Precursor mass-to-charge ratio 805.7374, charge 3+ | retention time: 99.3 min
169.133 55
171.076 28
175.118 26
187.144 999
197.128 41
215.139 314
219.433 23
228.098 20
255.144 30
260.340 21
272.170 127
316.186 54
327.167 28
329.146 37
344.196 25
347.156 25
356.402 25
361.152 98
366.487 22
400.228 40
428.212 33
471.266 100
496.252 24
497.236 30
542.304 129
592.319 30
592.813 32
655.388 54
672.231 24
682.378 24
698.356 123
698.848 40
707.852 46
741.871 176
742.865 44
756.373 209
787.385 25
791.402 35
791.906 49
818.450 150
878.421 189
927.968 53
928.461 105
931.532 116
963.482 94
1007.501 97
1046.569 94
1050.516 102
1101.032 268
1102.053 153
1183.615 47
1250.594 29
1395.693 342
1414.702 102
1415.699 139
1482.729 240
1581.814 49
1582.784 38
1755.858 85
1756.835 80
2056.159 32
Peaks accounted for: 187.144 = a2; 1395.693 = y12; 215.139 = b2; 1101.032 = y20(2+); 1482.729 = y13; 878.421 = y15(2+); 741.871 = y13(2+); 818.450 = y7; 542.304 = y5; 272.170 = y2; 698.356 = y12(2+); 931.532 = y8; 928.461 = b17-H2O(2+); 1050.516 = y19(2+); 471.266 = y4; 361.152 = internal-C[Propionamide]VS; 1046.569 = y9; 963.482 = y17(2+); 1755.858 = y15; 316.186 = b3; 655.388 = y6; 927.968 = y16(2+); 1581.814 = y14; 791.906 = y14(2+) isotope; 1183.615 = y10; 197.128 = b2-H2O; 400.228 = y3; 791.402 = y14(2+); 592.319 = y10(2+); 255.144 = y2-NH3; 175.118 = y1; 347.156 = internal-TSSA
Top hit: TITSSAVC[Propionamide]VSPDHDIYLAAQPR (90%)
Monoisotopic mass: 2414.1900 Da
Precursor mass error: +0.1 ppm
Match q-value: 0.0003
Precursor neutral mass: 2414.190 Da

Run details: The sample originates from Mus musculus. Recorded for this sample: strain: Pkd1 flox/flox; Pax8rtTA; TetOCre; material: primary kidney cell culture; extract: anti-Anks3 immunoprecipitate, 75 kDa gel band. Proteins were digested with trypsin. Instrument = Q Exactive Plus.